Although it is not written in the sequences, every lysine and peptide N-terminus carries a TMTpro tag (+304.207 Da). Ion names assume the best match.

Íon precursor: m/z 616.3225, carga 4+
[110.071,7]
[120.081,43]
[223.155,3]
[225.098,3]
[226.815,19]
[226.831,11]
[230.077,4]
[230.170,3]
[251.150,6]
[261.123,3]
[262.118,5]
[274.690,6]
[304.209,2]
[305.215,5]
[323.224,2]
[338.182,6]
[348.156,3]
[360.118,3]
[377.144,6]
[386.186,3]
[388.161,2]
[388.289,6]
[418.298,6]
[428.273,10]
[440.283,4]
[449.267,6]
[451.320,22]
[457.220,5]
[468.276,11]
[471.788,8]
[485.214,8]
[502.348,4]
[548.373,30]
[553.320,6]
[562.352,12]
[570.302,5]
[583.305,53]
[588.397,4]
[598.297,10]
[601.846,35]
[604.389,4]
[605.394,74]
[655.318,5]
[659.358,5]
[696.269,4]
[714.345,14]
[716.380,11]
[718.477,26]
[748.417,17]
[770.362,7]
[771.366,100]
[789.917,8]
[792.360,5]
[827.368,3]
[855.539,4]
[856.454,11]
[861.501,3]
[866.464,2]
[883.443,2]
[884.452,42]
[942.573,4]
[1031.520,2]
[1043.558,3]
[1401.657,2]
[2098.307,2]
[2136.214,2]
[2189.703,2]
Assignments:
* 110.071 = immonium H
* 120.081 = immonium F
* 223.155 = int. HL-CO
* 225.098 = int. SH
* 230.077 = int. ND
* 251.150 = int. HL
* 261.123 = int. PY
* 262.118 = int. FN
* 274.690 = y2++
* 305.215 = cleaved tag
* 338.182 = int. SHL
* 348.156 = int. PYS
* 377.144 = int. FND
* 388.161 = int. YSH
* 428.273 = y5++
* 440.283 = a1
* 451.320 = y1
* 468.276 = b1
* 471.788 = y6++
* 485.214 = int. PYSH
* 548.373 = y2
* 553.320 = y7++
* 583.305 = b2
* 598.297 = int. PYSHL
* 601.846 = y8++
* 605.394 = y3
* 655.318 = int. PYSHLG
* 659.358 = y9++
* 714.345 = b3
* 716.380 = y10++
* 718.477 = y4
* 771.366 = b4
* 789.917 = y11++
* 855.539 = y5
* 856.454 = a5
* 884.452 = b5
* 942.573 = y6
* 1031.520 = b6
Rank 1: YDMGLFNDPYSHLGPK, probability 0.99
Precursor mass error: +0.5 ppm | Intensity explained: 80% | Bond coverage: 15 of 15 | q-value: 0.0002 | Neutral mass: 2461.261 Da | Residues whose order the peaks leave open: none

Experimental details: The protein sample was treated with trypsin for digestion. The experiment used Orbitrap Fusion Lumos as its mass spectrometer.